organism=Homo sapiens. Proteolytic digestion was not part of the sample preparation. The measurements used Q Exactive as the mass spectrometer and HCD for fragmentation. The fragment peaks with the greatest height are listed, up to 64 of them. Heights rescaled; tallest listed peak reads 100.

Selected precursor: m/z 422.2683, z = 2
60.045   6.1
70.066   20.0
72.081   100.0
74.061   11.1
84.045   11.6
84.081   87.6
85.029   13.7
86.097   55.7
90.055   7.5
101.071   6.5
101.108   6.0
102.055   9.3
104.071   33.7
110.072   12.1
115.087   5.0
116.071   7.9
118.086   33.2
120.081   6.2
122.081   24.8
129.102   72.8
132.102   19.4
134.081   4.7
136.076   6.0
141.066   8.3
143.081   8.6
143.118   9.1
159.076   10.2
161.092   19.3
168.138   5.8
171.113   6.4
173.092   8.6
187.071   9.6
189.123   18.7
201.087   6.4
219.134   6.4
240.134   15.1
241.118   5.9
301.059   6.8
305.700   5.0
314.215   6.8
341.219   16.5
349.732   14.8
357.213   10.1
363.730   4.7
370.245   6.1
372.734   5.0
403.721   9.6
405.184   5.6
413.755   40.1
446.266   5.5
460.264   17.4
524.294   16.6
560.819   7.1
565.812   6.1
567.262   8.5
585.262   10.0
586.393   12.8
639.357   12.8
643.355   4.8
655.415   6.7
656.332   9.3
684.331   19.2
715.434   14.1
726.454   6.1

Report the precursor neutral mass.
Take the m/z, subtract 1.00728, multiply what remains by 2, and you get 842.522 Da.

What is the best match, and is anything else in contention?
KEVKVAAV (prob. 98%)

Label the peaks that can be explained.
72.081 → imm(V)
84.045 → imm(E-H2O)
84.081 → imm(K-NH3)
101.108 → a1
102.055 → imm(E)
118.086 → y1
171.113 → y2-H2O
189.123 → y2
240.134 → b2-H2O
241.118 → b2-NH3
341.219 → y4-H2O
357.213 → b3
363.730 → b7++
370.245 → int. KVAA
413.755 → parent-NH3++
586.393 → y6
655.415 → b6
715.434 → y7
726.454 → b7

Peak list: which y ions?
y1, y2, y6 and y7.

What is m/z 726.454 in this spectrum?
That's b7 at m/z 726.454, in other words the first 7 residues (KEVKVAA), charge 1+.

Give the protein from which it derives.
Protein PRRC1 (PRRC1, Q96M27), residues 266 to 273.